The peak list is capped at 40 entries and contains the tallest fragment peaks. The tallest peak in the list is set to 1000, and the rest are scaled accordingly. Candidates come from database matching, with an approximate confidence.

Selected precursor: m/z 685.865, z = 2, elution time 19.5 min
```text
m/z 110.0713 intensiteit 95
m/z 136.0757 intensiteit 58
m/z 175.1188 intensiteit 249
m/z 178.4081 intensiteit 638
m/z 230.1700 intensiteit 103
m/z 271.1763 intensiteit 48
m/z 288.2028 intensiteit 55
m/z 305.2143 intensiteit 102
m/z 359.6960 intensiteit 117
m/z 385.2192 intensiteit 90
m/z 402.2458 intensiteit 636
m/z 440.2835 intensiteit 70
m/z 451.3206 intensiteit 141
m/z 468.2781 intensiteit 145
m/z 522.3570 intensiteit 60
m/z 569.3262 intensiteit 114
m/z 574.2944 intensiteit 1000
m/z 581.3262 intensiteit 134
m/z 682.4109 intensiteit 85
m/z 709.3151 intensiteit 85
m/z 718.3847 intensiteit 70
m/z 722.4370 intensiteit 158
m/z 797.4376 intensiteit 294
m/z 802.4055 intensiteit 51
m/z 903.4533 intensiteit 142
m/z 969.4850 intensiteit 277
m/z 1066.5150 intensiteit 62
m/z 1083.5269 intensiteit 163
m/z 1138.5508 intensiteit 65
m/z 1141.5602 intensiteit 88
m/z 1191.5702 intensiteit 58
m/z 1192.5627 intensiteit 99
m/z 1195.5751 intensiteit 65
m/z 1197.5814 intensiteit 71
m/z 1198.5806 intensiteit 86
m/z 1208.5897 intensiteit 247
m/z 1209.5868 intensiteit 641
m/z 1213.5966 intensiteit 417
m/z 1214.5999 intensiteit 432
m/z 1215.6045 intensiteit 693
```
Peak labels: 175.1188 -> y1 | 288.2028 -> y2 | 402.2458 -> y3 | 574.2944 -> y5 | 802.4055 -> y7 | 903.4533 -> y8 | 468.2781 -> b1 | 569.3262 -> b2 | 682.4109 -> b3 | 797.4376 -> b4 | 969.4850 -> b6 | 1083.5269 -> b7 | 271.1763 -> y2-NH3 | 385.2192 -> y3-NH3 | 440.2835 -> a1 | 136.0757 -> Imm-Y | 305.2143 -> tag ion
Best candidate: [+304.2071]-YTLDGDNIR (very high, 99%)
Modifications: a TMTpro tag on the N-terminus
Elemental formula: C53[13C]7H96N14[15N]2O20
Theoretical neutral mass: 1369.7162 Da
Bond coverage: 7 of 8
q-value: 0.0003
Source protein: Bifunctional 3'-phosphoadenosine 5'-phosphosulfate synthase 1 (PAPSS1, O43252)
Taxon: Homo sapiens

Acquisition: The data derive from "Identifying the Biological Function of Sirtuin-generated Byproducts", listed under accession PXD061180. Taxon: Homo sapiens. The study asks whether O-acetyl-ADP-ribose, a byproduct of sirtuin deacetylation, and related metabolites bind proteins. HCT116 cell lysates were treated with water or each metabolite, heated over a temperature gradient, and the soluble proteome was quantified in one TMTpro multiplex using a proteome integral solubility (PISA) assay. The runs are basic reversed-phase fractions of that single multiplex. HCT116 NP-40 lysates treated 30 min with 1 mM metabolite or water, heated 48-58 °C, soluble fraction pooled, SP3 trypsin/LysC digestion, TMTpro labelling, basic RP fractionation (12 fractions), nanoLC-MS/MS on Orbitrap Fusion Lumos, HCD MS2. Sample details: strain: HCT116; material: cell lysate; extract: soluble fraction after 48-58 °C heat gradient; multiplexed treatments: water control, O-acetyl-ADP-ribose, ADP-ribose, nicotinamide, NAD, AMP (1 mM each). Peptides were generated by digestion with trypsin. Setup: Orbitrap Fusion Lumos, HCD.